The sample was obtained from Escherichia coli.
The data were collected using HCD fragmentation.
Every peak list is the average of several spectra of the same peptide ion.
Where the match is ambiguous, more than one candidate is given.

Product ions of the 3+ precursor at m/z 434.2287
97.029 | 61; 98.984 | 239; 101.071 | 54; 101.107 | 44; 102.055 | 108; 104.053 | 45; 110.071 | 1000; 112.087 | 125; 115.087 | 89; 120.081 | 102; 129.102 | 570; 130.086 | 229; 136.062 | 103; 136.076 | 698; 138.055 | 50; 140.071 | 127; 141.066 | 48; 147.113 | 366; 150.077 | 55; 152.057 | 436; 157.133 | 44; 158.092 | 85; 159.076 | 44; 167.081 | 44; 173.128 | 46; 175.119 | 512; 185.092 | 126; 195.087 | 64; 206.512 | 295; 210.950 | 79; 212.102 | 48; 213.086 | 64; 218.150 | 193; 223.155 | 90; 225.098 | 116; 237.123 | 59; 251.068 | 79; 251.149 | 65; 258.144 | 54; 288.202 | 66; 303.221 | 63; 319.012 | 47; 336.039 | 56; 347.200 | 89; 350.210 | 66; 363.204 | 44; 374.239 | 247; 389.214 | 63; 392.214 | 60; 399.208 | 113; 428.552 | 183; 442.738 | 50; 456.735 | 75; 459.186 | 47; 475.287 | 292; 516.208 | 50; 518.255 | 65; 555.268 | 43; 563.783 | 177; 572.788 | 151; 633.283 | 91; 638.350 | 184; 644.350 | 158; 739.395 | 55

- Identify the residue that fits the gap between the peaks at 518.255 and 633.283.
  It works out to 115.028, which fits aspartate (D) (residue mass 115.027).

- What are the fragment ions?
  m/z 175.119: y1
m/z 428.552: p-17^3
m/z 563.783: b9^2
m/z 572.788: y9^2
m/z 112.087: immonium R-17
m/z 399.208: b3
m/z 102.055: immonium E
m/z 633.283: y5
m/z 158.092: y1-17
m/z 456.735: b7^2
m/z 518.255: y4
m/z 389.214: y3
m/z 392.214: b6^2
m/z 101.071: immonium Q
m/z 555.268: b9-17^2

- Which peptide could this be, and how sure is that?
  RNQLRDEVDR (99%)